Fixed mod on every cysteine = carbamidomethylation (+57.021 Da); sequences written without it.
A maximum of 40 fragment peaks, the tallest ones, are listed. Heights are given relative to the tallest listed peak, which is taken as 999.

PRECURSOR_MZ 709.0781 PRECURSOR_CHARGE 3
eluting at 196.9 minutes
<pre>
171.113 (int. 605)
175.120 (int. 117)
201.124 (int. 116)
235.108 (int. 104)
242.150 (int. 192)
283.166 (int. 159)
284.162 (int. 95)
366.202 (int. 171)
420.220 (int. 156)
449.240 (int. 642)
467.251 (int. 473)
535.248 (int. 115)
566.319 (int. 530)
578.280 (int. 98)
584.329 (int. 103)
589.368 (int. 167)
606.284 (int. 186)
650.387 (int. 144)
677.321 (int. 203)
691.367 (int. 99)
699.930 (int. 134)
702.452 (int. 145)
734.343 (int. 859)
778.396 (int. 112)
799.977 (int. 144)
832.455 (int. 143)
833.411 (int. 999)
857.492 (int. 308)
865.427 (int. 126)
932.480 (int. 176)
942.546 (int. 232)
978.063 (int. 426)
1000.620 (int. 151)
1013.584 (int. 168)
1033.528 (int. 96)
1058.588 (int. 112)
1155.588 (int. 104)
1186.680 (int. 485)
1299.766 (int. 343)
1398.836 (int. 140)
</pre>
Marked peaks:
589.368: y5
702.452: y6
1000.620: y9
1186.680: y11
1299.766: y12
650.387: y12²⁺
1398.836: y13
799.977: y15²⁺
857.492: y16²⁺
942.546: y18²⁺
978.063: y19²⁺
1013.584: y20²⁺
171.113: b2
242.150: b3
Best candidate: VAAGLDSLVLGEGQILSQVKK (0.99)
PTMs: none
Calculated monoisotopic mass: 2124.2154 Da
Error: -1.4 ppm
Matched intensity: 37%
Bonds covered: 11 of 20
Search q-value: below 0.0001
Observed mass: 2124.212 Da

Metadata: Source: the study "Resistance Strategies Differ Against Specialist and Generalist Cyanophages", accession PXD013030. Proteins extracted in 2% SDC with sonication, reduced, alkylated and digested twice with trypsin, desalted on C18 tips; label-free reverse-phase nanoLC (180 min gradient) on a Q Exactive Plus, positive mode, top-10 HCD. Sample conditions: organism: Synechococcus; treatment: cyanophage infection. For digestion, trypsin was used. MS2 fragmentation method: HCD.